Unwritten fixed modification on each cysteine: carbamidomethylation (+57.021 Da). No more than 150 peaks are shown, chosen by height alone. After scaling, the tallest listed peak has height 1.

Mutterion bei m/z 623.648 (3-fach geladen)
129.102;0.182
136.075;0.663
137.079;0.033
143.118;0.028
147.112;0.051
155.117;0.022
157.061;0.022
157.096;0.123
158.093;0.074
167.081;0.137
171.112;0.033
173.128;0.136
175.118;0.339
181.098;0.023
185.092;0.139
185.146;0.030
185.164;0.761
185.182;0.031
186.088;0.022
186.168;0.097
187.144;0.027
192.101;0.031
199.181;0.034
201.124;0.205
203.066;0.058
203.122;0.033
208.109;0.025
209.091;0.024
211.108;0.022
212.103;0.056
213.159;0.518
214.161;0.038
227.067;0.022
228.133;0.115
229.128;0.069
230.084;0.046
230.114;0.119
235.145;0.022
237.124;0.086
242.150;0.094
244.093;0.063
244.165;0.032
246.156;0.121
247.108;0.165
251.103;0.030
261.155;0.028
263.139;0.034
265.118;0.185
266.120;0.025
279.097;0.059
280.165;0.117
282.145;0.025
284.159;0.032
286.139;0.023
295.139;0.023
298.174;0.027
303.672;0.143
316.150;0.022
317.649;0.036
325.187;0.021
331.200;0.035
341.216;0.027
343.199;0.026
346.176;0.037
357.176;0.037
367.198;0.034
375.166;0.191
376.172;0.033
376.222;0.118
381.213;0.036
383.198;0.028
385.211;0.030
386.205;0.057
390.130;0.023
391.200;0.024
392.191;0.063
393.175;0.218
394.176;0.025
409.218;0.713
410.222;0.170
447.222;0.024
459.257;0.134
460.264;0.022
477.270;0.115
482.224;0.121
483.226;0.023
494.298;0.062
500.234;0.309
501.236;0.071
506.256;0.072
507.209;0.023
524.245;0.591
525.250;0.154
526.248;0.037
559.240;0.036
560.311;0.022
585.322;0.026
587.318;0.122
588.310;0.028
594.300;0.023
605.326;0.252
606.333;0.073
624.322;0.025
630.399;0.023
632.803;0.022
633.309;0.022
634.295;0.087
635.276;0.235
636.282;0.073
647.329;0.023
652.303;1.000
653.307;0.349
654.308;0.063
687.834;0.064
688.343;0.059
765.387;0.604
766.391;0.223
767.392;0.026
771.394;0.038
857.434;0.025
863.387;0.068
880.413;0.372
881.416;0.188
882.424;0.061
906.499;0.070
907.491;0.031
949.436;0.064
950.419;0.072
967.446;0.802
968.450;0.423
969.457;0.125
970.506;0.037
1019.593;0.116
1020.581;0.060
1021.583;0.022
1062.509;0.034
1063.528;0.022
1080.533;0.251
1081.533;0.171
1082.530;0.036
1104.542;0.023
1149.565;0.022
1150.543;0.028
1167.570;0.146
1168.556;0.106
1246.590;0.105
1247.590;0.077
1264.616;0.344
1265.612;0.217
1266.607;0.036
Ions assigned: y1 +R 175.118, y2 +A 246.156, y3 +Y 409.218, y4 +D 524.245, y5 +Q 652.303, y6 +I 765.387, y6^2 383.198, y7 +D 880.413, y8 +S 967.446, y9 +L 1080.533, y10 +S 1167.570, y11 +P 1264.616, b2 +LV 213.159, b3 +Y 376.222, b4 +T 477.270, b5 +Q 605.326, y1-NH3 158.093, y2-NH3 229.128, y3-NH3 392.191, y5-H2O 634.295, y5-NH3 635.276, y5-H2O^2 317.649, y7-NH3 863.387, y8-H2O 949.436, y8-NH3 950.419, y10-NH3 1150.543, y12-H2O^2 687.834, b4-H2O 459.257, b5-H2O 587.318, a2 185.164, int PS-CO 157.096, int PS-H2O 167.081, int SL-CO 173.128, int PS 185.092, int SL 201.124, int SD 203.066, int TQ-H2O 212.103, int TQ 230.114, int VY-CO 235.145, int YT-CO 237.124, int IQ 242.150, int QD 244.093, int YT-H2O 247.108, int DY-CO 251.103, int VY 263.139, int YT 265.118, int DY 279.097, int PSL-H2O 280.165, int PSL 298.174, int LSD 316.150, int DIQ 357.176, int YTQ-H2O 375.166, int PSLS 385.211, int YTQ 393.175, int PSLSD 500.234, Y immonium 136.075, Y immonium iso1 137.079, a2 iso1 186.168, b2 iso1 214.161, int YT iso1 266.120, int YTQ-H2O iso1 376.172, int YTQ iso1 394.176, y3 iso1 410.222, b4-H2O iso1 460.264, int PSLSD iso1 501.236, y4 iso1 525.250, y4 iso2 526.248, b5 iso1 606.333, y5-NH3 iso1 636.282, y5 iso1 653.307, y5 iso2 654.308, y6 iso1 766.391, y6 iso2 767.392, y7 iso1 881.416, y7 iso2 882.424, y8 iso1 968.450, y8 iso2 969.457, y9 iso1 1081.533, y9 iso2 1082.530, y11 iso1 1265.612, y11 iso2 1266.607
Peptide matches:
1) LVYTQPSLSDIQDYAR (99%)
PTMs: none
Formula: C83H129N21O28
Organism: Streptococcus mutans
Neutral mass: 1867.922 Da

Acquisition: In terms of species, the sample is from Streptococcus mutans serotype C. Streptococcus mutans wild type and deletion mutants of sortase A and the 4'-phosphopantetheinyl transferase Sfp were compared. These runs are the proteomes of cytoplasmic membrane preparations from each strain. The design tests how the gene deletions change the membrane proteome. Conditions of this sample: material: cytoplasmic membrane; medium: Terleckyj defined medium; genotype: wild type. Protease for the digest: trypsin. MS/MS acquired on Q Exactive HF.